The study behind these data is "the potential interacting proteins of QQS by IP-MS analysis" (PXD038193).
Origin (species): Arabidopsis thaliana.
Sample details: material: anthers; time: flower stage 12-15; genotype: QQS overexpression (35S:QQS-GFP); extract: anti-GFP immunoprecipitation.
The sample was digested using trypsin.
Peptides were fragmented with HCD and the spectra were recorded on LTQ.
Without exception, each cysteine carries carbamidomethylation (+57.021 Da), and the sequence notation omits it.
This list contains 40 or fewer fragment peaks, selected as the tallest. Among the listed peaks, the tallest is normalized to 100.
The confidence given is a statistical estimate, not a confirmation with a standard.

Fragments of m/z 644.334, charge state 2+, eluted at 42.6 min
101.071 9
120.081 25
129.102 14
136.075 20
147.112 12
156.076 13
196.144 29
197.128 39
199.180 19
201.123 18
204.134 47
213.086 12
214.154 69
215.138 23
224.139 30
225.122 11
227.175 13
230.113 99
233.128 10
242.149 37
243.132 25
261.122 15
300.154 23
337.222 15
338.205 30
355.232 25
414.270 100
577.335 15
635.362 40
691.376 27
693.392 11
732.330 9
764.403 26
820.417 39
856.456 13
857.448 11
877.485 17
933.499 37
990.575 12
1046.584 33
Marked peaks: 156.076 is y1 +H | 732.330 is y6 | 243.132 is b2 +EL | 225.122 is b2-H2O | 338.205 is b3-H2O | 215.138 is a2 | 136.075 is immonium Y
Proposed peptide: ELLSLAEYNVH, tentative